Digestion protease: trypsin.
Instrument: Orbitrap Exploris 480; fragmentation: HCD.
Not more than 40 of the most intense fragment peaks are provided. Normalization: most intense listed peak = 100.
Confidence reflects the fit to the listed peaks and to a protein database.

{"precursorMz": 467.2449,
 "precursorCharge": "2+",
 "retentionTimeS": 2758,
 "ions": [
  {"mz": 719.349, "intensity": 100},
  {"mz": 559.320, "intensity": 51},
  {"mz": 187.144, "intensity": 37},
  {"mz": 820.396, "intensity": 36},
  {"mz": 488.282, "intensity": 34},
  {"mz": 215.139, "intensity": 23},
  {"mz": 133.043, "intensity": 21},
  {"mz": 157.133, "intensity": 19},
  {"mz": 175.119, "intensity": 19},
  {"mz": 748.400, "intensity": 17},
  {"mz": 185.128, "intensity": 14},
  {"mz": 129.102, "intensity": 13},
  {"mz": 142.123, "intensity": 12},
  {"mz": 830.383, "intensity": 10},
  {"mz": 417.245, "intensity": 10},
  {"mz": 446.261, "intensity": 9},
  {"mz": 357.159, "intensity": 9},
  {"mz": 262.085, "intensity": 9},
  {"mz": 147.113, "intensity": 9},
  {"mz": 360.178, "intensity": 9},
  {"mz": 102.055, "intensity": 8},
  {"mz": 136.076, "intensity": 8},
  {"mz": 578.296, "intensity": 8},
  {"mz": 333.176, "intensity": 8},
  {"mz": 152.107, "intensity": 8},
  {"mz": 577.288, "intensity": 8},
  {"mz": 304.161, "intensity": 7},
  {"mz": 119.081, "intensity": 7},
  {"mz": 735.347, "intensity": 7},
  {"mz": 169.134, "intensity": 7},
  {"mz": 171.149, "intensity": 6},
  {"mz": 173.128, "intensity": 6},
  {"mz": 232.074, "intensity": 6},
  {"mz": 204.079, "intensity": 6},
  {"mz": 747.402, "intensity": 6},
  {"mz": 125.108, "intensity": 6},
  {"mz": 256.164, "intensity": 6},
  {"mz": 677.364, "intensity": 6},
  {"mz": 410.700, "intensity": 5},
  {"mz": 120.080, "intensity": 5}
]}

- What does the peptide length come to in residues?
  The peptide has 8 residues.

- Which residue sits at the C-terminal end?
  R, that is, arginine.

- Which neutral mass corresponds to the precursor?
  First m/z − 1.00728, then × 2: 932.475 Da.

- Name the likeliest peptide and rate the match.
  1. LTC[Carbamidomethyl]AAIER (almost certain)

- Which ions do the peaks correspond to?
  {"175.119": "y1", "304.161": "y2", "417.245": "y3", "488.282": "y4", "559.320": "y5", "719.349": "y6", "360.178": "y6(2+)", "820.396": "y7", "410.700": "y7(2+)", "215.139": "b2", "357.159": "b3-H2O", "187.144": "a2", "157.133": "AI-CO internal", "185.128": "AI internal", "204.079": "C[Carbamidomethyl]A-CO internal", "232.074": "C[Carbamidomethyl]A internal", "256.164": "AAI internal", "262.085": "TC[Carbamidomethyl] internal", "102.055": "imm(E)", "133.043": "imm(C(cam))"}

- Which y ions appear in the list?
  y1, y2, y3, y4, y5, y6 and y7.